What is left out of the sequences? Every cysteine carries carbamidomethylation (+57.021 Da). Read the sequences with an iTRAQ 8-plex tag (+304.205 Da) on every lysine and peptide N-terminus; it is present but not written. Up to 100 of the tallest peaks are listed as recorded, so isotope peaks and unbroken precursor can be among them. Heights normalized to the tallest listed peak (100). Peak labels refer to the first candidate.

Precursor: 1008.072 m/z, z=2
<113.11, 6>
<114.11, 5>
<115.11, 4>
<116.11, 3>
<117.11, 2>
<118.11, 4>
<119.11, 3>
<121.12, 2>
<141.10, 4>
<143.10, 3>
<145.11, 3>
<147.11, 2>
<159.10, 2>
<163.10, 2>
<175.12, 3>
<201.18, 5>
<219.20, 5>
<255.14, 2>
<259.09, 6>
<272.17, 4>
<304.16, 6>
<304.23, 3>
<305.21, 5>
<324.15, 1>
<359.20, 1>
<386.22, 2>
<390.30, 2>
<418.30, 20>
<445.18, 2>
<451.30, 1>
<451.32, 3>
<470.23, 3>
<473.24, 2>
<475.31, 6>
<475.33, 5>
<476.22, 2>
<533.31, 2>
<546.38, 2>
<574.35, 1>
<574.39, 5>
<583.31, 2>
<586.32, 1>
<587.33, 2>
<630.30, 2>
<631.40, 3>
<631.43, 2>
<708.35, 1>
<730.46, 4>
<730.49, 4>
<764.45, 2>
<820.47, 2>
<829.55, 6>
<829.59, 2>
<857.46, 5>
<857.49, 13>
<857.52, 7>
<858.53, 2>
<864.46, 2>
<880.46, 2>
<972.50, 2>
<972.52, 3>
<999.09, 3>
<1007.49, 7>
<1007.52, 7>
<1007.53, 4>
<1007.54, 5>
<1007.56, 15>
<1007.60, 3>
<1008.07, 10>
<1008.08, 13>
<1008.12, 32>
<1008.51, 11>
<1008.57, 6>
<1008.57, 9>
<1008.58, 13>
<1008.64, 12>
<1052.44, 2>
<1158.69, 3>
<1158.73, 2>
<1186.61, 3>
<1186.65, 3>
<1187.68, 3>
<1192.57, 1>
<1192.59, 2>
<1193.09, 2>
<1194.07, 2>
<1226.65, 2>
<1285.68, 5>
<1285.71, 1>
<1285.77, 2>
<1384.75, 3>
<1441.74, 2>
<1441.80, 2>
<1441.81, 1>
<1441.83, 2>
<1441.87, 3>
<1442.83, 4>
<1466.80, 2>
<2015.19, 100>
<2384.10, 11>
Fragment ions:
y(1) +R 175.12
y(2) +P 272.17
y(3) +N 386.22
y(4) +S 473.24
y(5) +L 586.32
y(8) +GTI 857.49
y(9) +D 972.52
y(11) +TL 1186.65
y(12) +V 1285.71
y(14) +GV 1441.80
b(1) +I 418.30
b(2) +G 475.31
b(3) +V 574.39
b(4) +G 631.40
b(5) +V 730.46
b(6) +V 829.55
b(9) +TLD 1158.69
y(2)-NH3 255.14
a(1) 390.30
a(3) 546.38
p-H2O++ 999.09
p 2015.19
reporter 113.11
reporter 114.11
reporter 115.11
reporter 116.11
reporter 117.11
reporter 118.11
reporter 119.11
reporter 121.12
Best candidate: IGVGVVTLDGTILSNPR
Match confidence: firm
Other candidates: none close
Molecular formula: C82[13C]7H155N24[15N]O27 | Monoisotopic mass: 2014.1729 Da | Intensity explained: 42% | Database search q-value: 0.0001 | Species: Arachis hypogaea | Residues whose order the peaks leave open: T7-L8, G10-I12

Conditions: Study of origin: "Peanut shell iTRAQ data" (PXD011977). Species sampled: Arachis hypogaea. Recorded for this sample: run type: fraction series; material: shell; extract: high-pH reversed-phase peptide fraction; itraq channels: mixed treatment conditions. Cleaved with trypsin. Data acquired on TripleTOF 5600.